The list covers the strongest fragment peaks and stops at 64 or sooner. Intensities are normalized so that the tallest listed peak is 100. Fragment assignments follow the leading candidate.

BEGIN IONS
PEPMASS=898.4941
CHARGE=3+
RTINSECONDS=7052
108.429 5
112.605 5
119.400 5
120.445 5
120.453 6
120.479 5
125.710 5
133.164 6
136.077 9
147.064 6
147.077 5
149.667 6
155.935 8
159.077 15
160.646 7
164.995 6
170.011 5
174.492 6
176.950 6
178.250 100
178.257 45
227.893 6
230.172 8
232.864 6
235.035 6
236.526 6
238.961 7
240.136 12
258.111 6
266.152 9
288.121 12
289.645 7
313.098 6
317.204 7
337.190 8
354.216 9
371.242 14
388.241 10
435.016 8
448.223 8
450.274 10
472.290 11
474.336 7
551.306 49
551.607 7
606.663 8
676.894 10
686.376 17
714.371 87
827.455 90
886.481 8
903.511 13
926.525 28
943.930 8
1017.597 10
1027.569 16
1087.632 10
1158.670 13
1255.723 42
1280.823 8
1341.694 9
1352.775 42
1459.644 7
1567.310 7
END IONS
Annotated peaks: {"371.242": "y3 +PVR", "472.290": "y4 +T", "903.511": "y7 +W[Trp->Kynurenin]QL", "1087.632": "y9 +AL", "1158.670": "y10 +A", "1255.723": "y11 +P", "1352.775": "y12 +P", "676.894": "y12++", "317.204": "b1 +[TMT6plex]-S", "388.241": "b2 +A", "551.306": "b3 +Y", "714.371": "b4 +Y", "827.455": "b5 +L", "926.525": "b6 +V", "1027.569": "b7 +T", "1341.694": "b10 +GEQ", "354.216": "y3-NH3", "886.481": "y7-NH3", "686.376": "a4", "159.077": "int(TG)", "240.136": "int(PAA)", "258.111": "int(EQ)", "266.152": "int(PPA)", "288.121": "int(TGE)", "337.190": "int(PPAA)", "450.274": "int(PPAAL)", "136.077": "immonium Y", "230.172": "intact tag"}
Peptide: [TMT6plex]-SAYYLVTGEQPPAALW[Trp->Kynurenin]QLTPVR, probability 85%
Monoisotopic mass: 2692.4427 Da
Precursor mass error: +6.6 ppm
Matched intensity: 61%
Backbone bonds with an ion: 14 of 21
Source protein: Hydrogenase, Fe-only (Dhaf_4621, B8FXM1)
Neutral mass: 2692.460 Da
Residues the ladder does not order: G8-Q10, A14-L15, W16-L18, P20-R22

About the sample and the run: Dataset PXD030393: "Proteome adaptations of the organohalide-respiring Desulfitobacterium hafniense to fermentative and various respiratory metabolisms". The biological source of the sample is Desulfitobacterium hafniense DCB-2. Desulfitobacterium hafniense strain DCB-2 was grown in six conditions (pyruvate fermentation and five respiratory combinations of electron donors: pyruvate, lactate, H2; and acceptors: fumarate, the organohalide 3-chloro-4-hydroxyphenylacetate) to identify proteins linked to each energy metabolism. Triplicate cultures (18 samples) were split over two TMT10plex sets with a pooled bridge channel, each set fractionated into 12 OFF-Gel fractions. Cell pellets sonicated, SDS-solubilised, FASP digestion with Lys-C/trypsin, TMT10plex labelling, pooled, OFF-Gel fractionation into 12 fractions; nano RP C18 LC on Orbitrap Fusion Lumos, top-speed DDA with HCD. Conditions of this sample: strain: DCB-2; material: cells; extract: OFF-Gel peptide fraction; fraction: 07. enzyme=trypsin. Acquisition details: instrument Orbitrap Fusion Lumos, fragmentation HCD.